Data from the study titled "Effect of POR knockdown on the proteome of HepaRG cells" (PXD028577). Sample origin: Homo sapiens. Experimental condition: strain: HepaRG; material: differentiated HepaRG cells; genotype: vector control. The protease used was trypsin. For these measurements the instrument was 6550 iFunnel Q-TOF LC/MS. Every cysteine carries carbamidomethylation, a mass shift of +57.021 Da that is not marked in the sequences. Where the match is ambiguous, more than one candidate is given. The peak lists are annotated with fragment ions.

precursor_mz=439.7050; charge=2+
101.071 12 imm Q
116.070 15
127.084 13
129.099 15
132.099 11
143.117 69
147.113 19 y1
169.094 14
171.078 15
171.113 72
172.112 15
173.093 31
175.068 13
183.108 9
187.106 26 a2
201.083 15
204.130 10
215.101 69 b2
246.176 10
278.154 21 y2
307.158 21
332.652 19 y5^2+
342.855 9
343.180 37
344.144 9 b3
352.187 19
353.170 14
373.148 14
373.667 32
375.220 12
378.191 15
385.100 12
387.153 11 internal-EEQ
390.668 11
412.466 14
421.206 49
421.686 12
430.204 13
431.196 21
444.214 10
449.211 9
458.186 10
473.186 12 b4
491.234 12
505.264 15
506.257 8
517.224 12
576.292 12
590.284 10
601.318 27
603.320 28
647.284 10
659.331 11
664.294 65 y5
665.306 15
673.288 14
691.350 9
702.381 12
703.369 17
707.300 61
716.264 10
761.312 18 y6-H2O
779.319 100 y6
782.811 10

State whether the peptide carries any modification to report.
No.

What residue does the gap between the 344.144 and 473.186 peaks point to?
The gap is 129.042, which matches glutamate (E), residue mass 129.043.

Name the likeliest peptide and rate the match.
VDEEQMK [90%]

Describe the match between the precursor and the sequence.
Using the theoretical m/z of 439.6998, one obtains an error of +11.7 ppm.

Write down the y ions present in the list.
y1, y2, y5 and y6.

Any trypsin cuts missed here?
None present.